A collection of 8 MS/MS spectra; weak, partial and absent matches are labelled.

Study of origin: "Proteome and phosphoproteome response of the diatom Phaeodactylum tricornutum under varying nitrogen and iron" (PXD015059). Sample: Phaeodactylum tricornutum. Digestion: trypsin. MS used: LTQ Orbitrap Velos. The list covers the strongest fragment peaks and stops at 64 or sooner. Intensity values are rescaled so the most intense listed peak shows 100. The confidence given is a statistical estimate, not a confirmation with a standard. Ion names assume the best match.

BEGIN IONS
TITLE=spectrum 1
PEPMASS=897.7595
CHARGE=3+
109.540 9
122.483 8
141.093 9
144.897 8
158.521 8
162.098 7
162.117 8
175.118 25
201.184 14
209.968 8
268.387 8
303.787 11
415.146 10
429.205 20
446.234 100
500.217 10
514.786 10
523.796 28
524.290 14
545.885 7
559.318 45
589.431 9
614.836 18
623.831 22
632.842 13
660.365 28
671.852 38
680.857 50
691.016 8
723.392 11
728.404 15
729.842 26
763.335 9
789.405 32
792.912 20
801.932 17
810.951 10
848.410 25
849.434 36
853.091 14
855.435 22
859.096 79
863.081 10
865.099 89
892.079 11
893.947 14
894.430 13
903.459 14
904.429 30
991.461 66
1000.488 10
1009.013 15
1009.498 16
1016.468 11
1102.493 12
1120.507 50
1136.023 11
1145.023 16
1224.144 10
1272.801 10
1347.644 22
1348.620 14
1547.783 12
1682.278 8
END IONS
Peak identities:
mz,ion
175.118,y1 +R
446.234,y4 +PSS
559.318,y5 +I
660.365,y6 +T
789.405,y7 +E
904.429,y8 +D
991.461,y9 +S
1120.507,y10 +E
1347.644,y12 +NL
729.842,b10²⁺
894.430,b13²⁺ +LES
1016.468,b15²⁺ +DE
429.205,y4-NH3
1102.493,y10-H2O
523.796,b7-H3PO4²⁺
623.831,b9-H3PO4²⁺
680.857,b10-H3PO4²⁺
801.932,b12-H3PO4²⁺
865.099,precursor-H3PO4³⁺
892.079,precursor-NH3³⁺
Top candidate: [+304.2054]-TLRQSSS[+79.9663]AENLESDETIPSSR, 30%; [+304.2054]-TLRQSS[+79.9663]SAENLESDETIPSSR, 25%; [+304.2054]-TLRQS[+79.9663]SSAENLESDETIPSSR, 20%; [+304.2054]-T[+79.9663]LRQSSSAENLESDETIPSSR, 20%
Localization is not certain.

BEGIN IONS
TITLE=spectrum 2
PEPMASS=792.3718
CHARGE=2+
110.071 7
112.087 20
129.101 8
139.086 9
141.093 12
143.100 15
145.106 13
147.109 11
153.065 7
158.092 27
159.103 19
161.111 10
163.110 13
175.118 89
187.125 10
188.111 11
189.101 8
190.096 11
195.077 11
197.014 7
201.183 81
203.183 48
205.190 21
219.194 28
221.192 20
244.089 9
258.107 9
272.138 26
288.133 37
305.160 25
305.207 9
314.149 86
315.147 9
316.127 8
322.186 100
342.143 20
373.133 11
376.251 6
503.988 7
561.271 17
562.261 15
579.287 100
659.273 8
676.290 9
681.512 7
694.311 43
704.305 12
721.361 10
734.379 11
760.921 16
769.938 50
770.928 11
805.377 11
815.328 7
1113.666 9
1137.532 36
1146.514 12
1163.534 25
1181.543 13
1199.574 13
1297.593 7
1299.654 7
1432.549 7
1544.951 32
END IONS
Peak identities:
mz,ion
175.118,y1 +R
322.186,y2 +F
579.287,y4 +QE
694.311,y5 +D
158.092,y1-NH3
305.160,y2-NH3
561.271,y4-H2O
562.261,y4-NH3
373.133,internal DQE
112.087,immonium R-NH3
Top candidate: [+42.0106]-TS[+79.9663]FK[+304.2054]DQEFR, 55%; [+42.0106]-T[+79.9663]SFK[+304.2054]DQEFR, 40%
Localization is not certain.

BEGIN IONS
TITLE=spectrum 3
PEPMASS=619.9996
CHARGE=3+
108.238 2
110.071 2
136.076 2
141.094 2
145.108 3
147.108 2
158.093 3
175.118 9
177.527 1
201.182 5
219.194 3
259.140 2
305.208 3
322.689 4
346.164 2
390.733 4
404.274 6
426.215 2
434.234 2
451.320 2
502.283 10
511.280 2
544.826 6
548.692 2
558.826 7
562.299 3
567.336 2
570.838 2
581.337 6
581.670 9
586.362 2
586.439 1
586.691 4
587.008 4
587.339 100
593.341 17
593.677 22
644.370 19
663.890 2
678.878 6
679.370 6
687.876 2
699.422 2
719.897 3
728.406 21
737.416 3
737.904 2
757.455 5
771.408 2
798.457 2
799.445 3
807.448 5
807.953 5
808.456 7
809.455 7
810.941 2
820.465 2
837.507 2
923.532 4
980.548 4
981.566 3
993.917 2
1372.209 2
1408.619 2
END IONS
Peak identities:
mz,ion
175.118,y1 +R
434.234,y4 +AST
644.370,y6 +PL
322.689,y6²⁺
757.455,y7 +I
404.274,b1 +[+304.2054]-V
567.336,b2 +Y
390.733,b4²⁺ +GR
158.093,y1-NH3
259.140,y2-NH3
923.532,y9-H3PO4
980.548,y10-H3PO4
678.878,y13-H3PO4²⁺
820.465,b5-NH3
502.283,b7-H3PO4²⁺
558.826,b8-H3PO4²⁺
663.890,b10-H3PO4²⁺
587.339,precursor-H3PO4³⁺
136.076,immonium Y
Top candidate: [+304.2054]-VYGRGPS[+79.9663]IPLASTR, 99%
Chemical formula: C72[13C]7H133N23[15N]O25P
Precursor mass error: -2.5 ppm
Matched intensity: 51%
Order not fixed by the main ion series: G3-R4, G5-S7, P9-L10, A11-T13

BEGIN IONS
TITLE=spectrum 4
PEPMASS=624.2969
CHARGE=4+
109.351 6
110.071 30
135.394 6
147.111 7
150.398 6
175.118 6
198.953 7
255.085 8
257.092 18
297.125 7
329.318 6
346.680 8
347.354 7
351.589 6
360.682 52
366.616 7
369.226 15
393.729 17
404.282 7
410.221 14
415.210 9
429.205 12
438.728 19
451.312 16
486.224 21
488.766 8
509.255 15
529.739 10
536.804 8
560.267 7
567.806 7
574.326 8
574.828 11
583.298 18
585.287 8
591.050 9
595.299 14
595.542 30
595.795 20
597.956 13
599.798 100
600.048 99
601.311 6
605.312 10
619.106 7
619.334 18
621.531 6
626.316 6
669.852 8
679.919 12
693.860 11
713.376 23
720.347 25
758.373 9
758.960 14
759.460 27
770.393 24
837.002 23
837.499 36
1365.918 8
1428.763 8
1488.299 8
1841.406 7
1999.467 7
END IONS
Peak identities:
mz,ion
175.118,y1 +R
393.729,y6²⁺
605.312,b3 +[+304.2054]-NAD
720.347,b4 +D
429.205,b5²⁺ +H
486.224,b6²⁺ +N
529.739,b7²⁺ +S
619.334,y11-H3PO4²⁺
669.852,y12-H3PO4²⁺
713.376,y13-H3PO4²⁺
770.393,y14-H3PO4²⁺
599.798,precursor-H3PO4⁴⁺
110.071,immonium H
600.048,precursor-H3PO4⁴⁺+i
Top candidate: [+304.2054]-NADDHNSTPS[+79.9663]IGDVNELRR, 80%; [+304.2054]-NADDHNST[+79.9663]PSIGDVNELRR, 10%
Localization is not certain.

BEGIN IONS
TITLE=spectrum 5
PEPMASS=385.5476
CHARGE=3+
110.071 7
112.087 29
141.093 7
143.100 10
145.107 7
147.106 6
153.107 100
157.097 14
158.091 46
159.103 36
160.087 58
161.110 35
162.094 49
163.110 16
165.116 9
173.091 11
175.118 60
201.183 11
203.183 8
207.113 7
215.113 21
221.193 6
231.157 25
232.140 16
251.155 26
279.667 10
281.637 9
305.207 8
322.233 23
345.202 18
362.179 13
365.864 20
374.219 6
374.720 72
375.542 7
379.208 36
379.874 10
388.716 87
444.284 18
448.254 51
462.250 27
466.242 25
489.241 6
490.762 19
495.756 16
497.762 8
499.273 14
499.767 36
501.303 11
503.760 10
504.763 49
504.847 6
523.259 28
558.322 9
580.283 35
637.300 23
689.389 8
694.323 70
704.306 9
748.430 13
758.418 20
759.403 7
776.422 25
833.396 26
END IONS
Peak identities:
mz,ion
175.118,y1 +R
232.140,y2 +G
379.208,y3 +F
466.242,y4 +S
523.259,y5 +G
580.283,y6 +G
637.300,y7 +G
694.323,y8 +G
231.157,b1²⁺ +[+304.2054]-R
689.389,b5
345.202,b5²⁺
776.422,b6 +S
388.716,b6²⁺
462.250,b7²⁺ +F
490.762,b8²⁺ +G
158.091,y1-NH3
215.113,y2-NH3
362.179,y3-NH3
281.637,y6-H2O²⁺
501.303,b2-NH3
251.155,b2-NH3²⁺
558.322,b3-NH3
279.667,b3-NH3²⁺
758.418,b6-H2O
759.403,b6-NH3
748.430,a6
379.874,precursor-NH3³⁺
112.087,immonium R-NH3
Top candidate: [+304.2054]-RGGGGSFGR, 99%
Chemical formula: C41[13C]7H79N18[15N]O14
Precursor mass error: -4.3 ppm
Matched intensity: 48%
Order not fixed by the main ion series: none

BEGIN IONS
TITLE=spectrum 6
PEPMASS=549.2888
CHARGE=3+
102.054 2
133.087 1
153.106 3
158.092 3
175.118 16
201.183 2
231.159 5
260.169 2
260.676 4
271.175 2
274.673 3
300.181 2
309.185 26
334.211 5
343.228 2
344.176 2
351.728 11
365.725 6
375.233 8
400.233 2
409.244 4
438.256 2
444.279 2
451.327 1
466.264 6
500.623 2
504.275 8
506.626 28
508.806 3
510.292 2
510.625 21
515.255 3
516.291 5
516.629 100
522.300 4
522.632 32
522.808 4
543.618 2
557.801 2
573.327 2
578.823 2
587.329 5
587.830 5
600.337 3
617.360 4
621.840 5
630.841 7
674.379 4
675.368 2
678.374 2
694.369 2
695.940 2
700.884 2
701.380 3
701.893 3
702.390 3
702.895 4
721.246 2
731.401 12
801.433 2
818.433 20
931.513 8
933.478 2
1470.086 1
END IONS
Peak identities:
mz,ion
175.118,y1 +R
375.233,y3 +SL
504.275,y4 +E
617.360,y5 +L
309.185,y5²⁺
674.379,y6 +G
731.401,y7 +G
818.433,y8 +S
931.513,y9 +I
466.264,y9²⁺
231.159,b1²⁺ +[+304.2054]-R
274.673,b2²⁺ +S
515.255,b7²⁺
158.092,y1-NH3
271.175,y2-NH3
600.337,y5-NH3
300.181,y5-H2O²⁺
365.725,b4-H3PO4²⁺
409.244,b5-H3PO4²⁺
522.808,b8-H3PO4²⁺
587.329,b9-H3PO4²⁺
630.841,b10-H3PO4²⁺
516.629,precursor-H3PO4³⁺
543.618,precursor-NH3³⁺
102.054,immonium E
587.830,b9-H3PO4²⁺+i
Top candidate: [+304.2054]-RSS[+79.9663]ISGGLESLR, 70%; [+304.2054]-RS[+79.9663]SISGGLESLR, 20%
Localization is not certain.

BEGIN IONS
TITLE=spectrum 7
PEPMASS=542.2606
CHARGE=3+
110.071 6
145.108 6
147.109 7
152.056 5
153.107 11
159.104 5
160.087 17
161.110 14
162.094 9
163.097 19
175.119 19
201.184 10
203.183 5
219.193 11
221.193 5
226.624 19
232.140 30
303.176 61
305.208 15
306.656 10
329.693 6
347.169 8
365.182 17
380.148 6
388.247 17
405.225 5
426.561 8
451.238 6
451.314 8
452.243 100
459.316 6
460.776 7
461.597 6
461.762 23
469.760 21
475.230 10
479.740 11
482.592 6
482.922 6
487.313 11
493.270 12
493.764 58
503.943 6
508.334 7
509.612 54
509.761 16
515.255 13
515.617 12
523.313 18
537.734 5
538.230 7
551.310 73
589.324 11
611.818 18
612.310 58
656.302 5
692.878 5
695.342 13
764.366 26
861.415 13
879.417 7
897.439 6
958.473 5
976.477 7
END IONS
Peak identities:
mz,ion
175.119,y1 +R
303.176,y2 +Q
515.255,y4 +PD
612.310,y5 +P
306.656,y5²⁺
537.734,y9²⁺
452.243,b1 +[+304.2054]-M[+15.9949]
551.310,b2 +V
695.342,y6-H3PO4
879.417,y8-H3PO4
976.477,y9-H3PO4
487.313,b2-CH4SO
523.313,a2
509.612,precursor-H3PO4³⁺
Top candidate: [+304.2054]-M[+15.9949]VPPST[+79.9663]PPDQR, 90%; [+304.2054]-M[+15.9949]VPPS[+79.9663]TPPDQR, 5%
Localization is not certain.
Chemical formula: C59[13C]7H110N18[15N]O24PS
Precursor mass error: -2.1 ppm
Matched intensity: 44%
Order not fixed by the main ion series: P3-T6, P8-D9

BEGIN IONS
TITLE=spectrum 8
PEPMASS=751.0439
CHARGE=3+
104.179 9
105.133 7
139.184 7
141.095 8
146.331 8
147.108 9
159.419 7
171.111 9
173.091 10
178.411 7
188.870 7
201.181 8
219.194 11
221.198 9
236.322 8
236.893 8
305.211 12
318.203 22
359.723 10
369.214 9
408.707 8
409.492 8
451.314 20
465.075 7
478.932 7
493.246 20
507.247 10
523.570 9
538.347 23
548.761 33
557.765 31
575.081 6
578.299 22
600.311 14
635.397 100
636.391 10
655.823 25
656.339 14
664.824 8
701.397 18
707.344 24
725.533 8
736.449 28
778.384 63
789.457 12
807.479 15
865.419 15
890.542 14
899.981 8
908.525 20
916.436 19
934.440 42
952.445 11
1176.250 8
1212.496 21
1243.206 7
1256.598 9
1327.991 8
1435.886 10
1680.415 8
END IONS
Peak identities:
mz,ion
451.314,y1 +K[+304.2054]
538.347,y2 +S
635.397,y3 +P
318.203,y3²⁺
736.449,y4 +T
807.479,y5 +A
908.525,y6 +T
578.299,b3 +[+304.2054]-TGD
707.344,b4 +E
778.384,b5 +A
865.419,b6 +S
359.723,y4-H2O²⁺
789.457,y5-H2O
934.440,b7-H3PO4
1212.496,b9-H2O
173.091,internal TA
305.211,intact tag
Top candidate: [+304.2054]-TGDEASS[+79.9663]PTLTATPSK[+304.2054], 70%; [+304.2054]-TGDEASSPT[+79.9663]LTATPSK[+304.2054], 30%
Localization is not certain.